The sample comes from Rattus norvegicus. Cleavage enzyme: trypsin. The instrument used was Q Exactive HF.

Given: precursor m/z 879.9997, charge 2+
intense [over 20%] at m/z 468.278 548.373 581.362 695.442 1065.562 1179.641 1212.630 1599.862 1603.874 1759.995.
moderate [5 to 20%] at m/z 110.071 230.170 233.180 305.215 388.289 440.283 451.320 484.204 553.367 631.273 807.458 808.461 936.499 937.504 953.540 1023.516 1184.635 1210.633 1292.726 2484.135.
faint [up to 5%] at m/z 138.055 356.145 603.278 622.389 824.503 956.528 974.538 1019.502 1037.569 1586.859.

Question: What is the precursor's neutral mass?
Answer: M = (m/z − 1.00728) × 2 = 1757.985 Da.

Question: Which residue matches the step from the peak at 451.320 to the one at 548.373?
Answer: Peak-to-peak difference 97.053; matches proline (P), residue mass 97.053.

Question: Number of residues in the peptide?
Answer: Residues: 9.

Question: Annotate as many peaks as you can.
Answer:
  305.215 whole tag
  356.145 int(PEE)
  440.283 a1
  451.320 y1
  468.278 b1
  484.204 int(PEEQ)
  548.373 y2
  553.367 a2
  581.362 b2
  631.273 int(PEEQF)
  695.442 y3
  807.458 b4
  936.499 b5

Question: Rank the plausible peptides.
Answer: (tmtpro)-YLPEEQFPK(tmtpro) (prob. 0.99)

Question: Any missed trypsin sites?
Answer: No.

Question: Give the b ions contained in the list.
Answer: b1, b2, b4 and b5.